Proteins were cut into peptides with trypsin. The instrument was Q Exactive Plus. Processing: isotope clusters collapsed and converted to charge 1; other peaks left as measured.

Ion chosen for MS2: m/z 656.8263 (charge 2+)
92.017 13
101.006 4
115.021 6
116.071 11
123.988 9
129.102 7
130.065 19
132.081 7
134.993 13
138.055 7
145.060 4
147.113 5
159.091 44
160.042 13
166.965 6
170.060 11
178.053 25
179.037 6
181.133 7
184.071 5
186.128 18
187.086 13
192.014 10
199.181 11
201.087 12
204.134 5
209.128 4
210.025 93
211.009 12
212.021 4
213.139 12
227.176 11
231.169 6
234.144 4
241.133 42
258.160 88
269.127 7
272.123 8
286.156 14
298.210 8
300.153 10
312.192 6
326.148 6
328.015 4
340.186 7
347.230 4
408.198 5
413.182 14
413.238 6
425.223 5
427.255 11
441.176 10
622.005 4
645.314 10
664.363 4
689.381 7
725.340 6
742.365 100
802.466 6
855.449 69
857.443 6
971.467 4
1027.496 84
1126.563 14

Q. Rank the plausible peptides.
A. WVGDLPNGRVCP
Match confidence: confident, 99%
Lower-ranked matches: none in contention

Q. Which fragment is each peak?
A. 116.071 -> y1, 645.314 -> y6, 742.365 -> y7, 855.449 -> y8, 1027.496 -> y10, 1126.563 -> y11, 286.156 -> b2, 725.340 -> y7-NH3, 258.160 -> a2, 272.123 -> int(VGD), 425.223 -> int(PNGR), 159.091 -> W immonium

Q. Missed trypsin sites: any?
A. Count: 1. Location: after R9.

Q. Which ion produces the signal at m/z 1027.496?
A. You are looking at y10 at m/z 1027.496, which corresponds to the last 10 residues (GDLPNGRVCP), charge 1+.